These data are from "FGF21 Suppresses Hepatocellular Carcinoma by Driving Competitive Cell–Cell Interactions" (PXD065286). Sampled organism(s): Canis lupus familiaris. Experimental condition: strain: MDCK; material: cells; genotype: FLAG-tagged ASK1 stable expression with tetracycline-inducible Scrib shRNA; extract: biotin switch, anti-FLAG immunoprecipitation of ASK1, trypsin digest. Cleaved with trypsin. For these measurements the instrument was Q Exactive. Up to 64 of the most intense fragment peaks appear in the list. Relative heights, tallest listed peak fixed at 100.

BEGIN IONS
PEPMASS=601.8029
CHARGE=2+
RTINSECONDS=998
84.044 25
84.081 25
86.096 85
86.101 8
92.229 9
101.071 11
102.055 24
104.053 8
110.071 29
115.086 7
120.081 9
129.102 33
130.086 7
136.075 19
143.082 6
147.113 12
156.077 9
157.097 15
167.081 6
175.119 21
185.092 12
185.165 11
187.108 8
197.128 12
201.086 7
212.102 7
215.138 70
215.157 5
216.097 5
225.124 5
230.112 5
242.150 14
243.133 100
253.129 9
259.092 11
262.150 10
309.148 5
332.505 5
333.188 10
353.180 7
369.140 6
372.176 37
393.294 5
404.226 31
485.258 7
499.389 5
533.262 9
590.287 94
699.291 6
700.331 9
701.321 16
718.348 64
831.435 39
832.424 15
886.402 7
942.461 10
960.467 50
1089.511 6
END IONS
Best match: LEELQGEAASR
Match confidence: 99%
PTMs: none
Precursor mass error: -2.2 ppm
Backbone bonds with an ion: 10 of 10
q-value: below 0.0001
From protein: Golgin A3 (GOLGA3, A0A8C0PBI3)
Location: 744-754
Measured neutral mass: 1201.591 Da
What each peak is: [(84.044, "immonium E-H2O"), (86.096, "immonium L/I"), (101.071, "immonium Q"), (102.055, "immonium E"), (115.086, "internal AA-CO"), (143.082, "internal AA"), (175.119, "y(1)"), (201.086, "internal EA"), (212.102, "internal AAS-H2O"), (215.138, "a(2)"), (225.124, "b(2)-H2O"), (230.112, "internal AAS"), (242.150, "internal LQ"), (243.133, "b(2)"), (259.092, "internal EE"), (262.150, "y(2)"), (333.188, "y(3)"), (372.176, "b(3)"), (404.226, "y(4)"), (485.258, "b(4)"), (533.262, "y(5)"), (590.287, "y(6)"), (700.331, "y(7)-H2O"), (701.321, "y(7)-NH3"), (718.348, "y(7)"), (831.435, "y(8)"), (942.461, "y(9)-H2O"), (960.467, "y(9)"), (1089.511, "y(10)")]